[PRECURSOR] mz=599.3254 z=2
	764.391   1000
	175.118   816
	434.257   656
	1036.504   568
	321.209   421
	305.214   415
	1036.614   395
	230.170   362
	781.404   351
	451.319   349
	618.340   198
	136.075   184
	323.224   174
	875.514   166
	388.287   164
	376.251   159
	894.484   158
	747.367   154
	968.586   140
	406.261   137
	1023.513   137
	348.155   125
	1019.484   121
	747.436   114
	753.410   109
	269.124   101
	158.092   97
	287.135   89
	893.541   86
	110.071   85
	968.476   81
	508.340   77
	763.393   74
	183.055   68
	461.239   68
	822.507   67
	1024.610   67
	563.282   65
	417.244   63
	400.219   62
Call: (tmtpro)-EPSYLER
P(correct): 98%
Close rivals: n/a
Modifications: a TMTpro tag on the N-terminus | Calculated monoisotopic mass: 1196.6362 Da | Explained intensity: 55% | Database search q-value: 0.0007 | Protein's organism: Mus musculus | Residues the ladder does not order: P2-S3
Peaks accounted for: Y immonium = 136.075, y1-NH3+ = 158.092, y1+ = 175.118, y2-NH3+ = 287.135, tag ion = 305.214, int. PSY = 348.155, y3-NH3+ = 400.219, a1+ = 406.261, y3+ = 417.244, b1+ = 434.257, int. PSYL = 461.239, y4-NH3+ = 563.282, b3+ = 618.340, y6-NH3+ = 747.367, a4+ = 753.410, b4-H2O+ = 763.393, y6+ = 764.391, b4+ = 781.404, b5+ = 894.484

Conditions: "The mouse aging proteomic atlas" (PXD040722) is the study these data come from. Sample source (organism): Mus musculus. Recorded for this sample: strain: C57BL/6J; genotype: wild type; mixed in run: ages 6, 15, 24 and 30 months. Proteolysis: trypsin. The instrument was Orbitrap Fusion Lumos.